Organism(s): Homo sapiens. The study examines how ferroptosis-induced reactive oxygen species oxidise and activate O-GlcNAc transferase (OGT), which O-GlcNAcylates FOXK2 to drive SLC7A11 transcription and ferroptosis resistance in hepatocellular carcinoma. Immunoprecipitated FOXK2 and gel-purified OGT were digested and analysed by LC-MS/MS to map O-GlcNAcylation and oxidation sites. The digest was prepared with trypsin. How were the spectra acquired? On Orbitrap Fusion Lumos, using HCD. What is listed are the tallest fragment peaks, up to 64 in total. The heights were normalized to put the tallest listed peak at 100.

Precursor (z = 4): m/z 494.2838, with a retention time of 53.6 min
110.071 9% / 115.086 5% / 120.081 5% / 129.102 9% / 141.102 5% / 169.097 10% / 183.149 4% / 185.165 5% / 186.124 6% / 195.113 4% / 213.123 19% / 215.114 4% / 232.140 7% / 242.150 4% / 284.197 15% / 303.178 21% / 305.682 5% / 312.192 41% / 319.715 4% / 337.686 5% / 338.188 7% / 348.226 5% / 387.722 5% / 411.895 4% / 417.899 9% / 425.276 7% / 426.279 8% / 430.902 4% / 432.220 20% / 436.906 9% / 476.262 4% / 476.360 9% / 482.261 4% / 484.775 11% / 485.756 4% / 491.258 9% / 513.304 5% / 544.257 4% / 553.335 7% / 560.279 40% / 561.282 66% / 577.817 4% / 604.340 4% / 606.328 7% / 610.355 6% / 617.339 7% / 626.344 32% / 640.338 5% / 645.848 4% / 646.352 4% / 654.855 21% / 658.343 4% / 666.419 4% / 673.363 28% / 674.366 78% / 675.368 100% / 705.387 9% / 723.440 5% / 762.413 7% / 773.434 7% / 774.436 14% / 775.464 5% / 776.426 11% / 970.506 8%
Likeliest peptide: (cam)-VKVEPIPAIGHATLGTASR, outside chance; alternatively VKVE(cam)PIPAIGHATLGTASR, outside chance; alternatively VK(cam)VEPIPAIGHATLGTASR, outside chance
Neutral mass: 1973.106 Da
Peak labels (best match): y14-NH3++ (674.366), y13++ (626.344), y8+ (776.426), y5+ (491.258), a1+ (129.102), imm. H (110.071), y13+++ (417.899), y7+ (705.387), y10+ (970.506), y13-H2O++ (617.339), b5+ (610.355), b6+ (723.440), b5++ (305.682), b4+ (513.304), PAIGH internal (476.262), y12++ (577.817), AIG internal (242.150), y10++ (485.756), y6+ (604.340)